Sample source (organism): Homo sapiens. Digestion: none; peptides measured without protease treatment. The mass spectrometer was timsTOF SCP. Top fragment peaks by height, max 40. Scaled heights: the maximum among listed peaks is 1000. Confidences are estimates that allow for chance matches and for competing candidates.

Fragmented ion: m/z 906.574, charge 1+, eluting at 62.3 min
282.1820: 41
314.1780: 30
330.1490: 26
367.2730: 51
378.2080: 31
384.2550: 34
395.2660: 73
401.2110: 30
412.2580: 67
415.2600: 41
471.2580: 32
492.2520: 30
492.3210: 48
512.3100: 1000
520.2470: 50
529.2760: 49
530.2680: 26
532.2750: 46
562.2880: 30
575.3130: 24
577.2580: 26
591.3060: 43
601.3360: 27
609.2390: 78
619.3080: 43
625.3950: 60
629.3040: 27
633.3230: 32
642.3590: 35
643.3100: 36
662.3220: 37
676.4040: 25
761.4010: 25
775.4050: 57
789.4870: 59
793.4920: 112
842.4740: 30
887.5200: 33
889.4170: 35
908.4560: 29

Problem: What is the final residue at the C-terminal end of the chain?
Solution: Valine, written V.

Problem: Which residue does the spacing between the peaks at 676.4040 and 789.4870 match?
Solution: Gap: 113.0830 | Match: leucine or isoleucine (L/I) | Residue mass: 113.0841

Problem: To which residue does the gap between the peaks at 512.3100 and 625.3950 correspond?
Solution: The difference is 113.0850, which corresponds to leucine or isoleucine (L/I), residue mass 113.0841.

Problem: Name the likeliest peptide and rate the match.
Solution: LPALPPSLV, 0.99

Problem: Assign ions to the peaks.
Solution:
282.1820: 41 b3
314.1780: 30 none
330.1490: 26 none
367.2730: 51 a4
378.2080: 31 none
384.2550: 34 none
395.2660: 73 b4
401.2110: 30 none
412.2580: 67 none
415.2600: 41 y4
471.2580: 32 none
492.2520: 30 none
492.3210: 48 b5
512.3100: 1000 y5
520.2470: 50 none
529.2760: 49 none
530.2680: 26 none
532.2750: 46 none
562.2880: 30 none
575.3130: 24 none
577.2580: 26 none
591.3060: 43 none
601.3360: 27 none
609.2390: 78 none
619.3080: 43 none
625.3950: 60 y6
629.3040: 27 none
633.3230: 32 none
642.3590: 35 none
643.3100: 36 none
662.3220: 37 none
676.4040: 25 b7
761.4010: 25 none
775.4050: 57 none
789.4870: 59 b8
793.4920: 112 y8
842.4740: 30 none
887.5200: 33 none
889.4170: 35 none
908.4560: 29 none